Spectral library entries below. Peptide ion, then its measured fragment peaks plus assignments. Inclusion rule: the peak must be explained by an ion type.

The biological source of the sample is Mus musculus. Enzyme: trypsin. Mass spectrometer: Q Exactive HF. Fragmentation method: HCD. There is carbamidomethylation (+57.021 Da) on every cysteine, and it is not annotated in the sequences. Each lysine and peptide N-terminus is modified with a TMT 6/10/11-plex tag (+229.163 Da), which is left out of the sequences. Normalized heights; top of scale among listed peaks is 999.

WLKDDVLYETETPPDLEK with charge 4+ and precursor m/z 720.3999
102.055=100 "Imm-E"
136.076=246 "Imm-Y"
185.092=106 "int PD-CO"
203.103=45 "int ET-CO"
213.087=295 "int PD"
230.170=323 "whole tag"
231.097=76 "int ET"
265.118=23 "int YE-CO"
293.113=48 "int YE"
310.140=125 "int PPD"
326.171=51 "int PDL"
376.276=347 "y1"
388.255=28 "a1"
415.745=234 "y5^2"
423.223=28 "int PPDL"
443.799=31 "b3^2"
464.271=720 "y6^2"
487.307=34 "y2-H2O"
501.313=189 "b4^2"
505.318=331 "y2"
529.334=37 "b2"
552.267=27 "int PPDLE"
558.826=999 "b5^2"
608.360=529 "b6^2"
618.402=384 "y3"
664.902=755 "b7^2"
733.430=335 "y4"
746.434=316 "b8^2"
810.955=360 "b9^2"
830.482=571 "y5"
852.474=175 "b10-H2O^2"
861.479=96 "b10^2"
916.995=42 "b11-H2O^2"
926.000=51 "b11^2"
927.535=220 "y6"
967.519=28 "b12-H2O^2"
1116.646=94 "b5"
1215.714=45 "b6"
1328.798=44 "b7"
Confidence: very high, 99%